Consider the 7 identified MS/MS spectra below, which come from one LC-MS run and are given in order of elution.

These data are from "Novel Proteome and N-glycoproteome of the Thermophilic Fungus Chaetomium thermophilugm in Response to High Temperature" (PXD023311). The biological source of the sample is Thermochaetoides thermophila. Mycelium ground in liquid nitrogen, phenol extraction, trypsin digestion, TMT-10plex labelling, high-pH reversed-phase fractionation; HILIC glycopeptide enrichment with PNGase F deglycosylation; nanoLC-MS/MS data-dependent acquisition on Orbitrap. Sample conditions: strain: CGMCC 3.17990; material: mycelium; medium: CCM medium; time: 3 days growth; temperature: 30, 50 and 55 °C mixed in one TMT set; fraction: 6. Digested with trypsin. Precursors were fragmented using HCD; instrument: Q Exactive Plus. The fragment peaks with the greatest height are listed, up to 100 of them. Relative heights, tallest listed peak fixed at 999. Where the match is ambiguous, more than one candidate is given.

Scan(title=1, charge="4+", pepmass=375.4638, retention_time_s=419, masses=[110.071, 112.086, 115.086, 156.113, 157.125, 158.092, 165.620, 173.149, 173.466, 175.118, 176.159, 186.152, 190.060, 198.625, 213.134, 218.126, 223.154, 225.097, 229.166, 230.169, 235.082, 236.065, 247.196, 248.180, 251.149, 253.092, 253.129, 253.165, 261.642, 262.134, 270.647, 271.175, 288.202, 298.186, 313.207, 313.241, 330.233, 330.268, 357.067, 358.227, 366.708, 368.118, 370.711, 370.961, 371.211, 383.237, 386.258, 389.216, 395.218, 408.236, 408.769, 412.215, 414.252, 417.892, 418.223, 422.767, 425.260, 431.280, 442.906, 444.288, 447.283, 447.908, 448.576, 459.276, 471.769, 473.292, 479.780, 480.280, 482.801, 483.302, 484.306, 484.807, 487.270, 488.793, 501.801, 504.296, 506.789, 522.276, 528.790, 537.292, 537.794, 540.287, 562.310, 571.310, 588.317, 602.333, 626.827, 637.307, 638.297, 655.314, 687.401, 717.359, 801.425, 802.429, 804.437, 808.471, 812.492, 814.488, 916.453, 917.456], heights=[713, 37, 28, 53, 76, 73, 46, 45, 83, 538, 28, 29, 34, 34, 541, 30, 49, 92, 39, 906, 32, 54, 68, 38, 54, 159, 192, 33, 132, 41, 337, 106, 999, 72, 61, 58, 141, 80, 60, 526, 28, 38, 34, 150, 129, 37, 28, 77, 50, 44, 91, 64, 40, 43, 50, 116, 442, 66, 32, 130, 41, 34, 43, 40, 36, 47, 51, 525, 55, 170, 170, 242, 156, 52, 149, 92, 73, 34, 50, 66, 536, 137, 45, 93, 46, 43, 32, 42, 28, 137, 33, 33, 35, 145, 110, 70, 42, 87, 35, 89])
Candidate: [+229.1629]-QEK[+229.1629]DDHLR
Reliability: 99%
Also possible: none close
Intensity explained: 69% | Bond coverage: 7 of 7 | Measured neutral mass: 1497.826 Da
Fragment ions: 175.12 [y(1)], 288.20 [y(2)], 425.26 [y(3)], 213.13 [y(3)(2+)], 540.29 [y(4)], 270.65 [y(4)(2+)], 655.31 [y(5)], 506.79 [y(6)(2+)], 571.31 [y(7)(2+)], 358.23 [b(1)], 487.27 [b(2)], 422.77 [b(3)(2+)], 480.28 [b(4)(2+)], 537.79 [b(5)(2+)], 158.09 [y(1)-NH3], 271.18 [y(2)-NH3], 408.24 [y(3)-NH3], 522.28 [y(4)-H2O], 261.64 [y(4)-H2O(2+)], 262.13 [y(4)-NH3(2+)], 637.31 [y(5)-H2O], 562.31 [y(7)-H2O(2+)], 414.25 [b(3)-NH3(2+)], 471.77 [b(4)-NH3(2+)], 528.79 [b(5)-H2O(2+)], 330.23 [a(1)], 459.28 [a(2)], 370.96 [prec-H2O(4+)], 371.21 [prec-NH3(4+)], 223.15 [internal HL-CO], 225.10 [internal DH-CO], 251.15 [internal HL], 253.09 [internal DH], 368.12 [internal DDH], 473.29 [internal K[+229.1629]D], 588.32 [internal K[+229.1629]DD], 602.33 [internal EK[+229.1629]D], 717.36 [internal EK[+229.1629]DD], 110.07 [imm. H], 112.09 [imm. R-NH3], 230.17 [whole tag]

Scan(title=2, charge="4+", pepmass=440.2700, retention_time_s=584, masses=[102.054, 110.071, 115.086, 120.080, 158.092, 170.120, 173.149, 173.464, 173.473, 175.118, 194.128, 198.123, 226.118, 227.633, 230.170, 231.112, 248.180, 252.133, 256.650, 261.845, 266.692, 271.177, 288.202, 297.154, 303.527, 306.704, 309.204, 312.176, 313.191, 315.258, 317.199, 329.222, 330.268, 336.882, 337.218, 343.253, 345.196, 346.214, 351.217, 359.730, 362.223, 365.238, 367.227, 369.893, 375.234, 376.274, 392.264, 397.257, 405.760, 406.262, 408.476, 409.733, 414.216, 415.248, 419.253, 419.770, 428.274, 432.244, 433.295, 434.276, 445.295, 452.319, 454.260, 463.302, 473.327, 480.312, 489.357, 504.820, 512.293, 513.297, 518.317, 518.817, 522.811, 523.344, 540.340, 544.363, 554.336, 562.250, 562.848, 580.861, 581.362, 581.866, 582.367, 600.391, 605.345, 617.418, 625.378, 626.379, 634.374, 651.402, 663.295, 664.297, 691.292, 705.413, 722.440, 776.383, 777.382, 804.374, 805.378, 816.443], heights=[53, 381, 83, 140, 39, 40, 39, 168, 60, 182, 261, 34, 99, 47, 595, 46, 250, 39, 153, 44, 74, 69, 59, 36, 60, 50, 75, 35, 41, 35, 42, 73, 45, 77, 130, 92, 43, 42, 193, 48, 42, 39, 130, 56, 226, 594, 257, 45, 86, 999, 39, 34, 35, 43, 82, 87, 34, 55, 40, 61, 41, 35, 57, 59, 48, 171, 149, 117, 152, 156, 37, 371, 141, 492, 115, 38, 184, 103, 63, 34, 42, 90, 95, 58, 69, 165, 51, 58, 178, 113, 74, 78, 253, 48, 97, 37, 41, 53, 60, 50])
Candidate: [+229.1629]-HSK[+229.1629]PQAQFK[+229.1629]
Reliability: 99%
Also possible: none close
Intensity explained: 42% | Bond coverage: 8 of 8 | Measured neutral mass: 1757.051 Da
Fragment ions: 376.27 [y(1)], 523.34 [y(2)], 651.40 [y(3)], 722.44 [y(4)], 367.23 [b(1)], 454.26 [b(2)], 227.63 [b(2)(2+)], 406.26 [b(3)(2+)], 271.18 [b(3)(3+)], 303.53 [b(4)(3+)], 518.82 [b(5)(2+)], 346.21 [b(5)(3+)], 554.34 [b(6)(2+)], 369.89 [b(6)(3+)], 634.37 [y(3)-NH3], 705.41 [y(4)-NH3], 397.26 [b(3)-H2O(2+)], 297.15 [internal PQA], 110.07 [imm. H], 120.08 [imm. F], 230.17 [whole tag]
Probably co-isolated: [+229.1629]-DC[+57.0215]GEIHSIR, charge 3, m/z 439.22; its peaks: 175.12 [y(1)], 288.20 [y(2)], 375.23 [y(3)], 512.29 [y(4)], 562.25 [b(3)], 625.38 [y(5)], 691.29 [b(4)], 804.37 [b(5)]

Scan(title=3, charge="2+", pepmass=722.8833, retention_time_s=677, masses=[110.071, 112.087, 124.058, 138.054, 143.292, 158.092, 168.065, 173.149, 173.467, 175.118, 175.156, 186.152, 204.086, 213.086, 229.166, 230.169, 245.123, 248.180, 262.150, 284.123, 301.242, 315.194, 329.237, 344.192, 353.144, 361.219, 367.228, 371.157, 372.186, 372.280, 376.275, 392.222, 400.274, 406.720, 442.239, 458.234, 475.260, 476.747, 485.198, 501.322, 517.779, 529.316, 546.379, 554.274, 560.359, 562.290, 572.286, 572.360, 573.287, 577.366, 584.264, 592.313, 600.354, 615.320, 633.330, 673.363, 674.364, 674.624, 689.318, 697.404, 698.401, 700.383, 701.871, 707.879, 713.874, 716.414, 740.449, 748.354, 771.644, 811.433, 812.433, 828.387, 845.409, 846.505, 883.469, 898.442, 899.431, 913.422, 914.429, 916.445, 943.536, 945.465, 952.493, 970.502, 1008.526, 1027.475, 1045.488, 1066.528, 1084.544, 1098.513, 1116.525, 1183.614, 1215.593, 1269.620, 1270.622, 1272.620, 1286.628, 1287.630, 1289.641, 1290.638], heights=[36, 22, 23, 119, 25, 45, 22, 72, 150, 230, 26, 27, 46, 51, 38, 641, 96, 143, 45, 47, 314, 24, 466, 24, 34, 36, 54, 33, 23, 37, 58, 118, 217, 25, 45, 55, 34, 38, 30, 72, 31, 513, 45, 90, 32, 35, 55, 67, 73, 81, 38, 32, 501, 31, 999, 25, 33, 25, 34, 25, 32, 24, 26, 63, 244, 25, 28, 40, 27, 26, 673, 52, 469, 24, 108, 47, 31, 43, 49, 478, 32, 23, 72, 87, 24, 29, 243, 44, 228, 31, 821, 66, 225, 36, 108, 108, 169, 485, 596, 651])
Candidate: [+229.1629]-VAEAPDASNVSR
Reliability: 99%
Also possible: none close
Intensity explained: 65% | Bond coverage: 11 of 11 | Measured neutral mass: 1443.752 Da
Fragment ions: 175.12 [y(1)], 262.15 [y(2)], 361.22 [y(3)], 475.26 [y(4)], 562.29 [y(5)], 633.33 [y(6)], 748.35 [y(7)], 845.41 [y(8)], 916.45 [y(9)], 1045.49 [y(10)], 1116.53 [y(11)], 329.24 [b(1)], 400.27 [b(2)], 529.32 [b(3)], 600.35 [b(4)], 697.40 [b(5)], 812.43 [b(6)], 883.47 [b(7)], 970.50 [b(8)], 1084.54 [b(9)], 1183.61 [b(10)], 158.09 [y(1)-NH3], 245.12 [y(2)-NH3], 344.19 [y(3)-NH3], 458.23 [y(4)-NH3], 615.32 [y(6)-H2O], 828.39 [y(8)-NH3], 898.44 [y(9)-H2O], 1027.48 [y(10)-H2O], 1098.51 [y(11)-H2O], 952.49 [b(8)-H2O], 1066.53 [b(9)-H2O], 301.24 [a(1)], 372.28 [a(2)], 501.32 [a(3)], 572.36 [a(4)], 713.87 [prec-H2O(2+)], 213.09 [internal PD], 284.12 [internal APD], 371.16 [internal PDAS], 372.19 [internal ASNV], 485.20 [internal PDASN], 584.26 [internal PDASNV], 112.09 [imm. R-NH3], 230.17 [whole tag]

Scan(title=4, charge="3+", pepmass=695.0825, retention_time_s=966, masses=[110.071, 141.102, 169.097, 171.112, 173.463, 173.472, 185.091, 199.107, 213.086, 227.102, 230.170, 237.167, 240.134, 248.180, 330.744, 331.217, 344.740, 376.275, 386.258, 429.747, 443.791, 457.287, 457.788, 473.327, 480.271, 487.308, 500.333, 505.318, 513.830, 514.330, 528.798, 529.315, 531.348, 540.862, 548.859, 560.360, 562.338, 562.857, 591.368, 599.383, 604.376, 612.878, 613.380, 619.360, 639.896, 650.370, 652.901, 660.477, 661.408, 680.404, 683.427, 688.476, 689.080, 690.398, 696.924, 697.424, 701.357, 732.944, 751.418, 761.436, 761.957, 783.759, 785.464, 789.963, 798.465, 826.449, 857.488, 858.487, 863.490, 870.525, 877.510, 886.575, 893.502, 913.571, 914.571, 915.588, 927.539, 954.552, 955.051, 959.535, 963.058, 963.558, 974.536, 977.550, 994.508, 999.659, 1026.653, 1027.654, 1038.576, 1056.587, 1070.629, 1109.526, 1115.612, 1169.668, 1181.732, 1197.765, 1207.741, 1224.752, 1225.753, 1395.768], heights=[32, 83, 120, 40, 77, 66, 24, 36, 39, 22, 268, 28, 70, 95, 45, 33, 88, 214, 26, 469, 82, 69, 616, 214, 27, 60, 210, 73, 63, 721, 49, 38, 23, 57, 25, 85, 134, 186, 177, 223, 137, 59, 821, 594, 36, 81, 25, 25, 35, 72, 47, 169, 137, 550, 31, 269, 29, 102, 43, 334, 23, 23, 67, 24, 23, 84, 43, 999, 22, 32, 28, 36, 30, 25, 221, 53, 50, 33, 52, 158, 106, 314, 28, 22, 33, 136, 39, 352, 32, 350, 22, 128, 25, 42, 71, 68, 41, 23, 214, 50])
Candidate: [+229.1629]-TK[+229.1629]PELPTPAAGGEK[+229.1629]
Reliability: 99%
Also possible: none close
Intensity explained: 72% | Bond coverage: 12 of 13 | Measured neutral mass: 2082.226 Da
Fragment ions: 376.28 [y(1)], 505.32 [y(2)], 562.34 [y(3)], 619.36 [y(4)], 690.40 [y(5)], 761.44 [y(6)], 858.49 [y(7)], 429.75 [y(7)(2+)], 959.54 [y(8)], 480.27 [y(8)(2+)], 1056.59 [y(9)], 528.80 [y(9)(2+)], 1169.67 [y(10)], 1395.77 [y(12)], 331.22 [b(1)], 688.48 [b(2)], 344.74 [b(2)(2+)], 914.57 [b(4)], 457.79 [b(4)(2+)], 1027.65 [b(5)], 514.33 [b(5)(2+)], 562.86 [b(6)(2+)], 1225.75 [b(7)], 613.38 [b(7)(2+)], 697.42 [b(9)(2+)], 732.94 [b(10)(2+)], 789.96 [b(12)(2+)], 487.31 [y(2)-H2O], 1038.58 [y(9)-H2O], 1207.74 [b(7)-H2O], 604.38 [b(7)-H2O(2+)], 652.90 [b(8)-H2O(2+)], 660.48 [a(2)], 886.58 [a(4)], 999.66 [a(5)], 1197.77 [a(7)], 689.08 [prec-H2O(3+)], 141.10 [internal PA-CO], 169.10 [internal PA], 171.11 [internal PT-CO], 199.11 [internal PT], 227.10 [internal PE], 240.13 [internal PAA], 230.17 [whole tag]

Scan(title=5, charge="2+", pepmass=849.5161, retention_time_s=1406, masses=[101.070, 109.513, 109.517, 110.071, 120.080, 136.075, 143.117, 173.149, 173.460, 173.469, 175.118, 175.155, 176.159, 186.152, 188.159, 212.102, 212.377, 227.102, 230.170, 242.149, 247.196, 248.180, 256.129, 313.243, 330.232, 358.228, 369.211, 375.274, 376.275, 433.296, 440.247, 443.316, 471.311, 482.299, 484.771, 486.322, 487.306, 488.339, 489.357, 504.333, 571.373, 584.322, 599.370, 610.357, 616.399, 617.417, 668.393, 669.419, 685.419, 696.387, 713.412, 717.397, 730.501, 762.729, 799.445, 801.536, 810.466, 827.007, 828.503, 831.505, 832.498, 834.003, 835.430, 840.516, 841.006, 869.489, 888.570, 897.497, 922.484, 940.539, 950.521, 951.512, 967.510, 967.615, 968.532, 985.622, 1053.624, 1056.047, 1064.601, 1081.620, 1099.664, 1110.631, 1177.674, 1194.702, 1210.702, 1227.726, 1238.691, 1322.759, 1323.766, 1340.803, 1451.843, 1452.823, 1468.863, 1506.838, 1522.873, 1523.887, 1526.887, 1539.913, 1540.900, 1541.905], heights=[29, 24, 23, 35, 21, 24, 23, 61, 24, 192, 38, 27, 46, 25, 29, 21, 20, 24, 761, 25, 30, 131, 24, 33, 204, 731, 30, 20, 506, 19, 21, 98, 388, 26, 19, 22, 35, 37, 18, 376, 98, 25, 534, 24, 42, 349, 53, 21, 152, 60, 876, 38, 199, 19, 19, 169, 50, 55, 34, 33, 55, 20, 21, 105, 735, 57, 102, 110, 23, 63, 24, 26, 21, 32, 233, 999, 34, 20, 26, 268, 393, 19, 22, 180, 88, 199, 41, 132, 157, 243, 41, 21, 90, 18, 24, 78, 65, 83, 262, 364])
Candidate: [+229.1629]-QLQNPSALLQK[+229.1629]
Reliability: 99%
Also possible: none close
Intensity explained: 79% | Bond coverage: 10 of 10 | Measured neutral mass: 1697.018 Da
Fragment ions: 376.28 [y(1)], 504.33 [y(2)], 617.42 [y(3)], 730.50 [y(4)], 801.54 [y(5)], 888.57 [y(6)], 985.62 [y(7)], 1099.66 [y(8)], 1227.73 [y(9)], 1340.80 [y(10)], 358.23 [b(1)], 471.31 [b(2)], 599.37 [b(3)], 713.41 [b(4)], 810.47 [b(5)], 897.50 [b(6)], 968.53 [b(7)], 1081.62 [b(8)], 1194.70 [b(9)], 1322.76 [b(10)], 486.32 [y(2)-H2O], 487.31 [y(2)-NH3], 967.62 [y(7)-H2O], 1210.70 [y(9)-NH3], 696.39 [b(4)-NH3], 950.52 [b(7)-H2O], 951.51 [b(7)-NH3], 1064.60 [b(8)-NH3], 1177.67 [b(9)-NH3], 330.23 [a(1)], 443.32 [a(2)], 571.37 [a(3)], 685.42 [a(4)], 940.54 [a(7)], 1053.62 [a(8)], 840.52 [prec-H2O(2+)], 841.01 [prec-NH3(2+)], 212.10 [internal NP], 242.15 [internal LQ], 256.13 [internal PSA], 369.21 [internal PSAL], 482.30 [internal PSALL], 610.36 [internal PSALLQ], 101.07 [imm. Q], 230.17 [whole tag], 1323.77 [b(10) isotope]

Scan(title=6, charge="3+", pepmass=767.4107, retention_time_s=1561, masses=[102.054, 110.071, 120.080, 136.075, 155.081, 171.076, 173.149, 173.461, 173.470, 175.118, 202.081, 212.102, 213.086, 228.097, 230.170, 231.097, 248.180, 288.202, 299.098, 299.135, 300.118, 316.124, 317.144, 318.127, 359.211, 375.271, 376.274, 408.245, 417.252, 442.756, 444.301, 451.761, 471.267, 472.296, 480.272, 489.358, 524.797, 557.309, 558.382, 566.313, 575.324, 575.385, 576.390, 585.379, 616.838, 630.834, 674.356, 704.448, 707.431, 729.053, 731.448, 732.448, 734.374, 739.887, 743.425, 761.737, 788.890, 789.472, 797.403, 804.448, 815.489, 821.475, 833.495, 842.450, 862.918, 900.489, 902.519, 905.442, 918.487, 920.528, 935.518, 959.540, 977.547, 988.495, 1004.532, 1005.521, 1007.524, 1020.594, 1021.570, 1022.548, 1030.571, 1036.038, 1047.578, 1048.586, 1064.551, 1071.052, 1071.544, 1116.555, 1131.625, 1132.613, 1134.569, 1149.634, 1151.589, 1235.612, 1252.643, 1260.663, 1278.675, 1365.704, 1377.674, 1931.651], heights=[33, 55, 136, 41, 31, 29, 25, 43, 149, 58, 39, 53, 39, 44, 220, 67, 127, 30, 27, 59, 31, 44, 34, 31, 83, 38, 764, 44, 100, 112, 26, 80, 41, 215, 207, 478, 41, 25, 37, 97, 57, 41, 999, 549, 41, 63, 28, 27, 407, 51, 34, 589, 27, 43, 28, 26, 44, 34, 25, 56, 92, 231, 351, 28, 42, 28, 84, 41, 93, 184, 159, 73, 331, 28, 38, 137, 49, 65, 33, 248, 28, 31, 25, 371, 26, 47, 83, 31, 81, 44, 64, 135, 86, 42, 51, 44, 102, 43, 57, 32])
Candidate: [+229.1629]-EIIFTSGATESNNMSIK[+229.1629]
Reliability: 99%
Also possible: none close
Intensity explained: 75% | Bond coverage: 16 of 16 | Measured neutral mass: 2299.210 Da
Fragment ions: 376.27 [y(1)], 489.36 [y(2)], 576.39 [y(3)], 707.43 [y(4)], 821.48 [y(5)], 935.52 [y(6)], 1022.55 [y(7)], 1151.59 [y(8)], 1252.64 [y(9)], 734.37 [y(12)(2+)], 359.21 [b(1)], 472.30 [b(2)], 585.38 [b(3)], 732.45 [b(4)], 833.50 [b(5)], 920.53 [b(6)], 977.55 [b(7)], 1048.59 [b(8)], 1149.63 [b(9)], 1278.68 [b(10)], 1365.70 [b(11)], 558.38 [y(3)-H2O], 804.45 [y(5)-NH3], 918.49 [y(6)-NH3], 1004.53 [y(7)-H2O], 1005.52 [y(7)-NH3], 1134.57 [y(8)-NH3], 1235.61 [y(9)-NH3], 815.49 [b(5)-H2O], 902.52 [b(6)-H2O], 959.54 [b(7)-H2O], 1030.57 [b(8)-H2O], 1131.63 [b(9)-H2O], 1260.66 [b(10)-H2O], 444.30 [a(2)], 704.45 [a(4)], 1020.59 [a(8)], 761.74 [prec-NH3(3+)], 202.08 [internal SN], 213.09 [internal TE-H2O], 231.10 [internal TE], 300.12 [internal TES-H2O], 316.12 [internal SNN], 317.14 [internal TSGA], 318.13 [internal TES], 102.05 [imm. E], 120.08 [imm. F], 230.17 [whole tag]

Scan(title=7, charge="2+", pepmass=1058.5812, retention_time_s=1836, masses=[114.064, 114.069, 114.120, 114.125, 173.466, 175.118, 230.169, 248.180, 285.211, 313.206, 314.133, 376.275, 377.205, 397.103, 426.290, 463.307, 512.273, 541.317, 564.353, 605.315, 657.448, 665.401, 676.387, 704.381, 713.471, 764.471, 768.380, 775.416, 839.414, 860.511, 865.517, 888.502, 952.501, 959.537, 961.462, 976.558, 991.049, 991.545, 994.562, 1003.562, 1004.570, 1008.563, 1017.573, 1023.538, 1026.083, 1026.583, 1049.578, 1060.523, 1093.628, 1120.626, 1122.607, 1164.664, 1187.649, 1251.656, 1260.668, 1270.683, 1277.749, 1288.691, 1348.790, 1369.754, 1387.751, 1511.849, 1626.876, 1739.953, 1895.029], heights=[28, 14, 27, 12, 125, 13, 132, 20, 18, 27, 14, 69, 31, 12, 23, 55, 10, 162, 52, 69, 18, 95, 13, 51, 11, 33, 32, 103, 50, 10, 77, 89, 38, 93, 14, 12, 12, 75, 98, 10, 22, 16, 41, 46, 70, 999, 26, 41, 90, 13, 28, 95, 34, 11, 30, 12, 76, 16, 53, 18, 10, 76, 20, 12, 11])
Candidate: [+229.1629]-M[+15.9949]LDYALAVETVTTSK[+229.1629]
Reliability: 99%
Also possible: none close
Intensity explained: 79% | Bond coverage: 14 of 14 | Measured neutral mass: 2115.148 Da
Fragment ions: 376.28 [y(1)], 463.31 [y(2)], 564.35 [y(3)], 665.40 [y(4)], 764.47 [y(5)], 865.52 [y(6)], 994.56 [y(7)], 1093.63 [y(8)], 1164.66 [y(9)], 1277.75 [y(10)], 1348.79 [y(11)], 1511.85 [y(12)], 1626.88 [y(13)], 1739.95 [y(14)], 377.21 [b(1)], 605.32 [b(3)], 768.38 [b(4)], 839.41 [b(5)], 952.50 [b(6)], 1023.54 [b(7)], 1122.61 [b(8)], 1251.66 [b(9)], 976.56 [y(7)-H2O], 426.29 [b(2)-CH4SO], 541.32 [b(3)-CH4SO], 704.38 [b(4)-CH4SO], 775.42 [b(5)-CH4SO], 888.50 [b(6)-CH4SO], 959.54 [b(7)-CH4SO], 1187.65 [b(9)-CH4SO], 1288.69 [b(10)-CH4SO], 1026.58 [prec-CH4SO(2+)], 1049.58 [prec-H2O(2+)], 230.17 [whole tag]